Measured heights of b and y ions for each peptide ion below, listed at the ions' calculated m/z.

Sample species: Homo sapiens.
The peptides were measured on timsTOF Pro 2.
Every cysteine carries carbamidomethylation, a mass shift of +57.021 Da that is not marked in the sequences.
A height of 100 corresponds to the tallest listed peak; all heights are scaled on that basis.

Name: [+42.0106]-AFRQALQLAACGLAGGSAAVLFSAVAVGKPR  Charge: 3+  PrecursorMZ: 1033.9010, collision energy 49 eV
MZ = 272.172 relInt = 24 id = y2
MZ = 399.253 relInt = 64 id = y8^2
MZ = 400.267 relInt = 31 id = y3
MZ = 417.224 relInt = 77 id = b3
MZ = 429.235 relInt = 24 id = b7^2
MZ = 457.288 relInt = 74 id = y4
MZ = 485.777 relInt = 47 id = b8^2
MZ = 521.296 relInt = 100 id = b9^2
MZ = 556.357 relInt = 30 id = y5
MZ = 556.814 relInt = 44 id = b10^2
MZ = 572.846 relInt = 24 id = y11^2
MZ = 616.320 relInt = 49 id = b5
MZ = 622.380 relInt = 24 id = y12^2
MZ = 627.394 relInt = 71 id = y6
MZ = 636.830 relInt = 47 id = b11^2
MZ = 657.898 relInt = 16 id = y13^2
MZ = 665.340 relInt = 62 id = b12^2
MZ = 721.882 relInt = 73 id = b13^2
MZ = 726.462 relInt = 44 id = y7
MZ = 729.404 relInt = 28 id = b6
MZ = 736.933 relInt = 29 id = y15^2
MZ = 757.401 relInt = 13 id = b14^2
MZ = 765.444 relInt = 16 id = y16^2
MZ = 797.499 relInt = 28 id = y8
MZ = 814.422 relInt = 11 id = b16^2
MZ = 857.463 relInt = 47 id = b7
MZ = 857.938 relInt = 12 id = b17^2
MZ = 884.531 relInt = 33 id = y9
MZ = 886.015 relInt = 12 id = y19^2
MZ = 914.526 relInt = 13 id = y20^2
MZ = 970.547 relInt = 47 id = b8
MZ = 1031.600 relInt = 56 id = y10
MZ = 1035.052 relInt = 74 id = b21^2
MZ = 1041.584 relInt = 49 id = b9
MZ = 1112.621 relInt = 40 id = b10
MZ = 1122.120 relInt = 13 id = y24^2
MZ = 1144.684 relInt = 48 id = y11
MZ = 1186.149 relInt = 56 id = y25^2
MZ = 1243.752 relInt = 24 id = y12
MZ = 1272.652 relInt = 13 id = b11
MZ = 1272.673 relInt = 12 id = b26^2
MZ = 1314.789 relInt = 27 id = y13
MZ = 1329.673 relInt = 13 id = b12
MZ = 1385.826 relInt = 49 id = y14
MZ = 1442.757 relInt = 12 id = b13
MZ = 1472.858 relInt = 11 id = y15
MZ = 1513.794 relInt = 30 id = b14
MZ = 1586.901 relInt = 23 id = y17
MZ = 1657.938 relInt = 39 id = y18

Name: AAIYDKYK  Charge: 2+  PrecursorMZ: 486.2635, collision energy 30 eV
MZ = 310.176 relInt = 95 id = y2
MZ = 438.271 relInt = 65 id = y3
MZ = 553.298 relInt = 30 id = y4
MZ = 716.361 relInt = 100 id = y5
MZ = 829.445 relInt = 79 id = y6
MZ = 900.483 relInt = 84 id = y7

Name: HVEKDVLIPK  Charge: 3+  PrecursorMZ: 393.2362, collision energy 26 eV
MZ = 244.166 relInt = 100 id = y2
MZ = 305.153 relInt = 43 id = b5^2
MZ = 357.250 relInt = 20 id = y3
MZ = 366.177 relInt = 38 id = b3
MZ = 470.334 relInt = 39 id = y4
MZ = 609.299 relInt = 48 id = b5
MZ = 708.367 relInt = 21 id = b6
MZ = 821.452 relInt = 21 id = b7

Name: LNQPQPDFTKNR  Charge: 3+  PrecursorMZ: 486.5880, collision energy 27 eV
MZ = 228.134 relInt = 48 id = b2
MZ = 289.162 relInt = 33 id = y2
MZ = 333.190 relInt = 40 id = y5^2
MZ = 390.704 relInt = 29 id = y6^2
MZ = 417.257 relInt = 16 id = y3
MZ = 439.230 relInt = 73 id = y7^2
MZ = 503.259 relInt = 26 id = y8^2
MZ = 518.305 relInt = 33 id = y4
MZ = 551.786 relInt = 45 id = y9^2
MZ = 585.301 relInt = 14 id = b10^2
MZ = 642.323 relInt = 47 id = b11^2
MZ = 665.373 relInt = 38 id = y5
MZ = 780.400 relInt = 14 id = y6
MZ = 877.453 relInt = 100 id = y7
MZ = 1005.511 relInt = 14 id = y8
MZ = 1102.564 relInt = 33 id = y9

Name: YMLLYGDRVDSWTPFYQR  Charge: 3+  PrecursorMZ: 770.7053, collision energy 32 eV
MZ = 295.111 relInt = 56 id = b2
MZ = 307.158 relInt = 81 id = y4^2
MZ = 355.685 relInt = 60 id = y5^2
MZ = 406.208 relInt = 33 id = y6^2
MZ = 408.195 relInt = 82 id = b3
MZ = 466.241 relInt = 38 id = y3
MZ = 506.750 relInt = 10 id = b8^2
MZ = 521.279 relInt = 22 id = b4
MZ = 613.309 relInt = 43 id = y4
MZ = 613.797 relInt = 29 id = b10^2
MZ = 684.343 relInt = 77 id = b5
MZ = 710.362 relInt = 100 id = y5
MZ = 750.353 relInt = 39 id = b12^2
MZ = 785.376 relInt = 29 id = y12^2
MZ = 800.877 relInt = 23 id = b13^2
MZ = 811.410 relInt = 30 id = y6
MZ = 813.887 relInt = 58 id = y13^2
MZ = 895.418 relInt = 99 id = y14^2
MZ = 951.960 relInt = 60 id = y15^2
MZ = 997.489 relInt = 24 id = y7
MZ = 1008.502 relInt = 76 id = y16^2
MZ = 1074.023 relInt = 10 id = y17^2
MZ = 1084.521 relInt = 50 id = y8
MZ = 1111.560 relInt = 10 id = b9
MZ = 1199.548 relInt = 34 id = y9
MZ = 1298.616 relInt = 11 id = y10
MZ = 1313.620 relInt = 10 id = b11
MZ = 1499.699 relInt = 44 id = b12
MZ = 1600.746 relInt = 52 id = b13

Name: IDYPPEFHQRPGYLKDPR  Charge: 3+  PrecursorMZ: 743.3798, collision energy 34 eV
MZ = 272.172 relInt = 100 id = y2
MZ = 392.182 relInt = 20 id = b3
MZ = 489.234 relInt = 19 id = b4
MZ = 586.287 relInt = 17 id = b5
MZ = 715.330 relInt = 53 id = b6
MZ = 757.405 relInt = 63 id = y12^2
MZ = 870.452 relInt = 9 id = y14^2
MZ = 918.979 relInt = 78 id = y15^2
MZ = 978.984 relInt = 53 id = b16^2
MZ = 1000.510 relInt = 26 id = y16^2